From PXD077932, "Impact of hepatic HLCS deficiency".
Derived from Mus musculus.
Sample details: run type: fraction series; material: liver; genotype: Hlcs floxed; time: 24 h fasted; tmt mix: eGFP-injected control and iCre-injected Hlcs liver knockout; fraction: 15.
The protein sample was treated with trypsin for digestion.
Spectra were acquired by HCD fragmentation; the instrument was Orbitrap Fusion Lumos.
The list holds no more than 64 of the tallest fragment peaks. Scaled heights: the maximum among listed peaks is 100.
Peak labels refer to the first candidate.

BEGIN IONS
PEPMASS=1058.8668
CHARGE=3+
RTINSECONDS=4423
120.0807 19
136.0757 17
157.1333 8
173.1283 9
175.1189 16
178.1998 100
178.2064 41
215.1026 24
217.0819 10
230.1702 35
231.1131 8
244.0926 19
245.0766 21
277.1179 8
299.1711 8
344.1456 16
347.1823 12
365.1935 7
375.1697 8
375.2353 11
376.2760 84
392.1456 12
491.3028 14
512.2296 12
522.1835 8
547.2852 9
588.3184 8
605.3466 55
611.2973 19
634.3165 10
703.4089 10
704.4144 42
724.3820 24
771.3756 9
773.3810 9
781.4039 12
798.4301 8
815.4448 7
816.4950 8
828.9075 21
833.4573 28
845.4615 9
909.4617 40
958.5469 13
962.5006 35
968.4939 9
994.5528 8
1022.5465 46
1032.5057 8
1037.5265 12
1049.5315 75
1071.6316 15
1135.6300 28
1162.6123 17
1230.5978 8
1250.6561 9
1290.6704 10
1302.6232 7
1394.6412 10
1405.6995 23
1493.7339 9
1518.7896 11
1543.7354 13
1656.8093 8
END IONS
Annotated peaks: 376.2760 -> y1, 491.3028 -> y2, 605.3466 -> y3, 704.4144 -> y4, 833.4573 -> y5, 962.5006 -> y6, 1049.5315 -> y7, 1162.6123 -> y8, 1290.6704 -> y9, 1405.6995 -> y10, 1518.7896 -> y11, 365.1935 -> b3, 512.2296 -> b4, 611.2973 -> b5, 724.3820 -> b6, 781.4039 -> b7, 909.4617 -> b8, 1022.5465 -> b9, 1135.6300 -> b10, 1250.6561 -> b11, 1493.7339 -> b13, 1656.8093 -> b14, 828.9075 -> b14²⁺, 588.3184 -> y3-NH3, 815.4448 -> y5-H2O, 1032.5057 -> y7-NH3, 347.1823 -> b3-H2O, 845.4615 -> b8-CH4SO, 958.5469 -> b9-CH4SO, 1071.6316 -> b10-CH4SO, 994.5528 -> a9, 1037.5265 -> prec-CH4SO³⁺, 217.0819 -> int SE, 244.0926 -> int EN, 245.0766 -> int DE, 299.1711 -> int LGQ, 375.1697 -> int VQM[Oxidation], 522.1835 -> int DENY, 136.0757 -> imm(Y), 230.1702 -> whole tag
Interpretation: HVQM[Oxidation]VLGQLIDENYLDQLSEEVNDK[TMT6plex]
Reliability: 99%
Precursor error: +1.0 ppm; Bonds covered: 21 of 24; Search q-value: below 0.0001; Source protein: E3 UFM1-protein ligase 1 (Ufl1, Q8CCJ3); Measured neutral mass: 3173.579 Da; Residues the ladder does not order: H1-Q3, E12-N13